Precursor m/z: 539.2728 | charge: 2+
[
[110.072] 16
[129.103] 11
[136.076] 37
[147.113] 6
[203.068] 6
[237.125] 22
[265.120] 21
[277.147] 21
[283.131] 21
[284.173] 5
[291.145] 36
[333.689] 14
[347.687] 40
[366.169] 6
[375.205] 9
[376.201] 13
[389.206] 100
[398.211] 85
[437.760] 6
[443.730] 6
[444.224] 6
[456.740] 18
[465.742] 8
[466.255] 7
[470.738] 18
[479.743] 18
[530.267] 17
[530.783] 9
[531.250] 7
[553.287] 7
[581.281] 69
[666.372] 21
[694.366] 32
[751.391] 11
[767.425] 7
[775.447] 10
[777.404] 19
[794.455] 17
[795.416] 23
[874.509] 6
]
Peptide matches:
1. ARESHLTYT (98%)
Calculated monoisotopic mass: 1076.5251 Da
Matched intensity: 74%
Neutral mass: 1076.531 Da
Annotated peaks:
283.131  y2
444.224  b4
581.281  b5
291.145  b5^2+
694.366  b6
347.687  b6^2+
795.416  b7
398.211  b7^2+
479.743  b8^2+
265.120  y2-H2O
366.169  y3-H2O
777.404  b7-H2O
389.206  b7-H2O^2+
470.738  b8-H2O^2+
553.287  a5
666.372  a6
767.425  a7
530.267  precursor-H2O^2+
110.072  Imm-H
136.076  Imm-Y

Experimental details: organism=Desulfofundulus sp. TPOSR. Cell pellets sonicated in Tris-HCl, reduced (DTT), denatured (urea), alkylated (acrylamide), protein aggregation capture on magnetic beads, trypsin digestion, C8 cleanup; nanoLC C18 50 min gradient, Orbitrap Exploris 480 MS/MS, label-free quantification. Sample details: strain: TPOSR (DSM 110707); genome: GCF_011393055.1; material: cells; treatment: methanol (20 mM) as electron donor; time: mid-exponential phase. The digestion used trypsin. The mass spectrometer used was Orbitrap Exploris 480, with HCD as the fragmentation method.